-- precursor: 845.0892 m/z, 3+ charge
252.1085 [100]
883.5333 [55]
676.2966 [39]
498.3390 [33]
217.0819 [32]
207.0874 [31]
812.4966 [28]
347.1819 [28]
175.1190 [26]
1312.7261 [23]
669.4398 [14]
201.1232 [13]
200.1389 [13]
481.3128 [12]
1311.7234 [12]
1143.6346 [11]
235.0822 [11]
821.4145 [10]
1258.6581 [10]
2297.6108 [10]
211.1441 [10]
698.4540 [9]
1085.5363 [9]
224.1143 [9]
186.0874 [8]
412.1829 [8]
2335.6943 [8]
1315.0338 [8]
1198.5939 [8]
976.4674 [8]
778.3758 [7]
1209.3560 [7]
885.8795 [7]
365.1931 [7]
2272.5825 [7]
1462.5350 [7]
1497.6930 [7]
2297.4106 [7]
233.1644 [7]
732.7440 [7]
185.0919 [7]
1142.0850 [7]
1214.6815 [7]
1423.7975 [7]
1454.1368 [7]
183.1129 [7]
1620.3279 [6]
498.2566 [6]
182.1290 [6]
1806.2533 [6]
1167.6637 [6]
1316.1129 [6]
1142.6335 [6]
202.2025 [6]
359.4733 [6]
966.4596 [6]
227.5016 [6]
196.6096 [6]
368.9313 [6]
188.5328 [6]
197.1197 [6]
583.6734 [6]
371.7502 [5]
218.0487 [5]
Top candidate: HNLWNRPGWDDC[Carbamidomethyl]VANTVPLIR, very strong, 99%
Elemental formula: C112H169N35O31S
Calculated monoisotopic mass: 2532.2444 Da
Precursor mass error: +0.5 ppm
Backbone bonds with an ion: 10 of 20
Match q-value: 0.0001
Neutral mass: 2532.246 Da
Order not shown by the fragments: W4-R6, P7-D11, C12-V13, T16-V17, P18-I20
Interpreted peaks: 175.12: y1 | 183.11: internal TV-18 | 186.09: internal AN | 201.12: internal TV | 211.14: internal PL | 224.11: a2 | 235.08: b2-17 | 252.11: b2 | 347.18: b3-18 | 365.19: b3 | 481.31: y4-17 | 498.34: y4 | 698.45: y6 | 812.50: y7 | 821.41: b6 | 883.53: y8 | 1142.63: y10 | 1198.59: y20^2

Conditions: Protein digestion was performed with trypsin. Acquisition instrument: Q Exactive.